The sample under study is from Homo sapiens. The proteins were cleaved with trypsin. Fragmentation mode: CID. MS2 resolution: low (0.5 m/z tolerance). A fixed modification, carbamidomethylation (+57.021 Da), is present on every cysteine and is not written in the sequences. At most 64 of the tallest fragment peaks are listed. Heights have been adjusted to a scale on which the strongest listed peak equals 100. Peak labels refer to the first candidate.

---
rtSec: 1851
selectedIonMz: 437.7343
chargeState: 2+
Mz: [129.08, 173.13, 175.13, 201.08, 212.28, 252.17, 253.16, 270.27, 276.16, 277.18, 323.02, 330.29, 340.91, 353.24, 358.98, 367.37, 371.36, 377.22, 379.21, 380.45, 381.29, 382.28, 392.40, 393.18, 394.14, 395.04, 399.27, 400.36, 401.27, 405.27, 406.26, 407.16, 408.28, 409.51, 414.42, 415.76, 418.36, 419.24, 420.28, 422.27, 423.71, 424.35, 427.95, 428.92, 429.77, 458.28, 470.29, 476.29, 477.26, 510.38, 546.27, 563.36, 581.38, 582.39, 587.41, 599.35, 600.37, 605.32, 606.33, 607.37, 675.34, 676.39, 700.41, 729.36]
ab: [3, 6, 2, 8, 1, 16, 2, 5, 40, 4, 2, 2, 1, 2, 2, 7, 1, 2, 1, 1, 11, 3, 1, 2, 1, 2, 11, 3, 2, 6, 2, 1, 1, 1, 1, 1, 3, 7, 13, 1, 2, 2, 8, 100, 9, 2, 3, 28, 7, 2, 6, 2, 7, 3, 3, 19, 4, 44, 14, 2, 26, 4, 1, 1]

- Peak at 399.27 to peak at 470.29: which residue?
  Subtraction gives 71.02, which matches the residue mass of alanine (A) (71.04).

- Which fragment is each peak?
  y2 +TR 276.16, y3 +E 405.27, y4 +A 476.29, y5 +E 605.32, y6++ +K 367.37, b2 +(+27.99)-LK 270.27, b3 +E 399.27, b4 +A 470.29, b5 +E 599.35, y5-H2O 587.41, b2-H2O 252.17, b3-H2O 381.29, b5-H2O 581.38, precursor-H2O++ 428.92, b3 M+1 400.36, y3 M+1 406.26, y4 M+1 477.26, b5 M+1 600.37, y5 M+1 606.33

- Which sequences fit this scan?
  (+27.99)-LKEAETR (highly likely)